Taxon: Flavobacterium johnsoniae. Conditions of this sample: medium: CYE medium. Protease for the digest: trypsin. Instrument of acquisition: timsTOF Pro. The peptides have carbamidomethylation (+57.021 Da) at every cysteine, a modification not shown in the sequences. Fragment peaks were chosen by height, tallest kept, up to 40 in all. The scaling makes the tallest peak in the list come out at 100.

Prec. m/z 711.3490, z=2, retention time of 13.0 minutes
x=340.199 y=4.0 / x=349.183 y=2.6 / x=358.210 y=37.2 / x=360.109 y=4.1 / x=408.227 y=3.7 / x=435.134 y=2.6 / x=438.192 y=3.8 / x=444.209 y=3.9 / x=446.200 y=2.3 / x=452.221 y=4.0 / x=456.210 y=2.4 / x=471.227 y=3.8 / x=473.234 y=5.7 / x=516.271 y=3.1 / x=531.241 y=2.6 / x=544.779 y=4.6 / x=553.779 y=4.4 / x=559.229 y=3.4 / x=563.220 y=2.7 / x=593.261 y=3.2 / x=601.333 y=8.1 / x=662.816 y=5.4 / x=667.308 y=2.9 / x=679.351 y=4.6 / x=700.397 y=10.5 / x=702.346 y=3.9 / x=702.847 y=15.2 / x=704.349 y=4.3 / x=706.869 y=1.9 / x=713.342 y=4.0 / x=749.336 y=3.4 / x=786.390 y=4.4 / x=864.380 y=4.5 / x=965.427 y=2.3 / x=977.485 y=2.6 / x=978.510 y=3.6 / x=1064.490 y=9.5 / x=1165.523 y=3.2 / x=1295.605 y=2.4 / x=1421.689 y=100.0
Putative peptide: VTDENYVKDPNK (99%)
Mods: none
Error: +0.0 ppm
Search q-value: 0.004
Protein's organism: Flavobacterium johnsoniae
Measured neutral mass: 1420.683 Da
Peptide ends: one end was not made by the enzyme
Order not fixed by the main ion series: V1-D3, E4-N5, P10-K12
Peak labels: [(340.199, "y3-H2O"), (358.210, "y3"), (456.210, "y4-NH3"), (473.234, "y4"), (531.241, "a5"), (544.779, "y9-H2O 2+"), (553.779, "y9 2+"), (559.229, "b5"), (601.333, "y5"), (700.397, "y6"), (702.346, "precursor-H2O 2+"), (702.847, "precursor-NH3 2+"), (1064.490, "b9"), (1421.689, "precursor")]